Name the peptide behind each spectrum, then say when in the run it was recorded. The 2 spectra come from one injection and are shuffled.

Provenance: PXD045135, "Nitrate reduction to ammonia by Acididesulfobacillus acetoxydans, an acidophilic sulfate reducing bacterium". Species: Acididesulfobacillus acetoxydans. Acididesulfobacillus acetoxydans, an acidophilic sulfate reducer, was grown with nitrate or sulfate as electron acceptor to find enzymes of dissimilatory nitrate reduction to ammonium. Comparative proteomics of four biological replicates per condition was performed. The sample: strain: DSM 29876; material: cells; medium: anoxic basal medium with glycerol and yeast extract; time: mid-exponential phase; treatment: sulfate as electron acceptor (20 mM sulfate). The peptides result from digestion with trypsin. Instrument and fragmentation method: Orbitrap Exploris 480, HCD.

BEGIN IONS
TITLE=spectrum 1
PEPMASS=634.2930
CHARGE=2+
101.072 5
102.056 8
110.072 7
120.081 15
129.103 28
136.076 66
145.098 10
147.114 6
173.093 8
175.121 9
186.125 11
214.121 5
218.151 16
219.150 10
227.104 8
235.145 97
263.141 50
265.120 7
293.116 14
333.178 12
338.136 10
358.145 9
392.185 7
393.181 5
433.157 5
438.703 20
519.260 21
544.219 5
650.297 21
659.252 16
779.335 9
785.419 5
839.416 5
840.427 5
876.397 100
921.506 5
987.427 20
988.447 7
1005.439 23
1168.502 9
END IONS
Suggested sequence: VYEPEMWDAK
How sure: 99%
Explained peaks:
- 147.114: y1
- 218.151: y2
- 333.178: y3
- 519.260: y4
- 650.297: y5
- 779.335: y6
- 876.397: y7
- 438.703: y7 2+
- 1005.439: y8
- 1168.502: y9
- 263.141: b2
- 392.185: b3
- 129.103: y1-H2O
- 987.427: y8-H2O
- 235.145: a2
- 227.104: int. EP
- 265.120: int. YE-CO
- 293.116: int. YE
- 358.145: int. PEM
- 433.157: int. MWD
- 659.252: int. PEMWD
- 102.056: imm E
- 136.076: imm Y
Retention time: 26.5 min

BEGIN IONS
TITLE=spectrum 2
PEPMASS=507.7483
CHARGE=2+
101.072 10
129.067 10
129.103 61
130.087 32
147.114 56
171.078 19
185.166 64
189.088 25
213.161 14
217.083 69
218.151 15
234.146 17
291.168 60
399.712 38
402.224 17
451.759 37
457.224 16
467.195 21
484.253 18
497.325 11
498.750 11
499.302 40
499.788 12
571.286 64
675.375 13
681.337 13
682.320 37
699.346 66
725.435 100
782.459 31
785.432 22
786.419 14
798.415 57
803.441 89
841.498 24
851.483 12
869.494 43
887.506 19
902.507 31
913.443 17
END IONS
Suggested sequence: TDVQSHEAK
How sure: 99%
Explained peaks:
- 147.114: y1
- 218.151: y2
- 484.253: y4
- 571.286: y5
- 699.346: y6
- 798.415: y7
- 399.712: y7 2+
- 913.443: y8
- 457.224: y8 2+
- 217.083: b2
- 129.103: y1-H2O
- 130.087: y1-NH3
- 681.337: y6-H2O
- 682.320: y6-NH3
- 189.088: a2
- 101.072: imm Q
Retention time: 6.4 min